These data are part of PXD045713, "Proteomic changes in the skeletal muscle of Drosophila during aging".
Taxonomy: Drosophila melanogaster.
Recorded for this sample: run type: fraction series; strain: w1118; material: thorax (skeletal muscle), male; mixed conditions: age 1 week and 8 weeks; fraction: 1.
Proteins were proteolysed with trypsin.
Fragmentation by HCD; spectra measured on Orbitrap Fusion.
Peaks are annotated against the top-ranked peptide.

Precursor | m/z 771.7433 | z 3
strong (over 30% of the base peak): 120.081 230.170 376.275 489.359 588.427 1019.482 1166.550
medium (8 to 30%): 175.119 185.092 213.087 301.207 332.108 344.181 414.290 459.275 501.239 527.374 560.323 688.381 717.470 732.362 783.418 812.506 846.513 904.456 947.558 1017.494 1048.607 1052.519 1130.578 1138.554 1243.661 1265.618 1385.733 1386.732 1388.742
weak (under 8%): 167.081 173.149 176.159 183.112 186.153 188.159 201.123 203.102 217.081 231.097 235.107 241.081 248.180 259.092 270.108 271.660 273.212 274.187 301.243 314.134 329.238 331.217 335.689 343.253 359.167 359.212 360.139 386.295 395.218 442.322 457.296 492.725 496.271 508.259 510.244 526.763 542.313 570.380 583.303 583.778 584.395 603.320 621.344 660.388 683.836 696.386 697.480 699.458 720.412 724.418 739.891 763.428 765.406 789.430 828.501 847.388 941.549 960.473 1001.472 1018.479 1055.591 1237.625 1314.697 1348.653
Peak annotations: 120.081 = imm F | 183.112 = int VT-H2O | 185.092 = int TT-H2O | 201.123 = int VT | 203.102 = int TT | 213.087 = int TE-H2O | 217.081 = int TD | 230.170 = tag ion | 231.097 = int TE | 241.081 = int EE-H2O | 259.092 = int EE | 331.217 = b(1)+ | 332.108 = int TDD | 360.139 = int TEE | 376.275 = y(1)+ | 459.275 = b(2)+ | 489.359 = y(2)+ | 542.313 = b(3)-H2O+ | 560.323 = b(3)+ | 588.427 = y(3)+ | 660.388 = a(4)+ | 688.381 = b(4)+ | 696.386 = y(10)-H2O++ | 699.458 = y(4)-H2O+ | 717.470 = y(4)+ | 789.430 = b(5)+ | 828.501 = y(5)-H2O+ | 846.513 = y(5)+ | 904.456 = b(6)+ | 947.558 = y(6)+ | 1001.472 = b(7)-H2O+ | 1019.482 = b(7)+ | 1048.607 = y(7)+ | 1138.554 = a(8)+ | 1166.550 = b(8)+ | 1237.625 = a(9)+ | 1265.618 = b(9)+ | 1348.653 = b(10)-H2O+
Sequence: (+229.16)-TQTQTDDFVTTEEVLK(+229.16)
Assignment confidence: 99%
Mods: a TMT 6/10/11-plex tag on the N-terminus and a TMT 6/10/11-plex tag on K16
Formula: C95[13C]8H167N21[15N]2O36
Precursor mass error: -3.1 ppm
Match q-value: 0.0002
Measured neutral mass: 2312.208 Da
Likely interfering peptide: (+229.16)-ALLGLDENLNSR/2 at m/z 772.44, with 175.119 = y(1)+ | 414.290 = b(2)+ | 527.374 = b(3)+ | 584.395 = b(4)+ | 603.320 = y(5)+ | 697.480 = b(5)+ | 732.362 = y(6)+ | 812.506 = b(6)+ | 847.388 = y(7)+ | 941.549 = b(7)+ | 960.473 = y(8)+ | 1017.494 = y(9)+ | 1055.591 = b(8)+ | 1130.578 = y(10)+ | 1243.661 = y(11)+